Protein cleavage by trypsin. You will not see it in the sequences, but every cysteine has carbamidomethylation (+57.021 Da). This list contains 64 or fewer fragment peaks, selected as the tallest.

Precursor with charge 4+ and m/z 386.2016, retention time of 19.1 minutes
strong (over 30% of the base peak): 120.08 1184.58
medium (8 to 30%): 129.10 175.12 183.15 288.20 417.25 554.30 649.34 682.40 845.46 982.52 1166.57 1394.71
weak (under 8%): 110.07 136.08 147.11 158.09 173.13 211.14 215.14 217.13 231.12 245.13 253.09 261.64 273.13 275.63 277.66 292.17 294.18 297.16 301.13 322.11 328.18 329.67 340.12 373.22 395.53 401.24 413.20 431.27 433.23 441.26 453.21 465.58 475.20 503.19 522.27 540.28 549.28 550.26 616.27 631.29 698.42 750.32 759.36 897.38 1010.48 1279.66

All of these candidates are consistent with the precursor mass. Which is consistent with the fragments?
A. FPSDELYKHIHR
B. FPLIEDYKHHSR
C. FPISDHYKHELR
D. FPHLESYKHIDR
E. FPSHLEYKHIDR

Answer: C, FPISDHYKHELR.

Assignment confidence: 99%
Assigned peaks:
Imm-F 120.08
Imm-Y 136.08
y1-NH3 158.09
y1 175.12
internal PI-CO 183.15
internal PI 211.14
a2 217.13
b2 245.13
internal DH 253.09
internal HY-CO 273.13
y4(2+) 277.66
y2 288.20
internal YK 292.17
internal HY 301.13
internal SDH-H2O 322.11
y7(3+) 328.18
internal SDH 340.12
y9(3+) 395.53
internal PISD 413.20
y3 417.25
y10(3+) 433.23
internal ISDH 453.21
y11(3+) 465.58
internal SDHY 503.19
y8-H2O(2+) 540.28
y8(2+) 549.28
internal PISDH 550.26
y4 554.30
y10(2+) 649.34
y5 682.40
y6 845.46
y7 982.52
y9-H2O 1166.57
y9 1184.58
y10-H2O 1279.66
y11 1394.71